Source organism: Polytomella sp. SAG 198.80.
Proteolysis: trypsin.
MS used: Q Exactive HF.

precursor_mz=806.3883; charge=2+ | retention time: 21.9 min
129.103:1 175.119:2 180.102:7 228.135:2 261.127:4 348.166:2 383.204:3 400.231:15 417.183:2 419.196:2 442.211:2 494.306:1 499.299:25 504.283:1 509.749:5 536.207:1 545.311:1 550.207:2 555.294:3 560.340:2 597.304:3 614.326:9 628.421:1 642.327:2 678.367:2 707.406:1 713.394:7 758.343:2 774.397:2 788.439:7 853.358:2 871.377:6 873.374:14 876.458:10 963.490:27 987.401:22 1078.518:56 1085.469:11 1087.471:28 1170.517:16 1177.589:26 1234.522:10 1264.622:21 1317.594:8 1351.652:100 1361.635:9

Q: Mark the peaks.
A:
175.119: y1 +R
400.231: y3 +PQ
499.299: y4 +V
614.326: y5 +D
713.394: y6 +V
876.458: y7 +Y
963.490: y8 +S
1078.518: y9 +D
1177.589: y10 +V
1264.622: y11 +S
1351.652: y12 +S
261.127: b2 +LM(ox)
383.204: y3-NH3
597.304: y5-NH3
417.183: b4-H2O

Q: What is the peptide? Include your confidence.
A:
1) LM(ox)SSVDSYVDVPQR (99%)

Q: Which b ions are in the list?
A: b2.

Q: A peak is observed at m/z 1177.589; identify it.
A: The ion y10 accounts for m/z 1177.589: the last 10 residues (VDSYVDVPQR), charge 1+.

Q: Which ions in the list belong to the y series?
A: y1, y3, y4, y5, y6, y7, y8, y9, y10, y11 and y12.

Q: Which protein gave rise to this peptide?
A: Elongation factor Tu (PPAR00522_LOCUS2079, A0A7S0UPJ5, Polytomella parva), residues 225 to 238.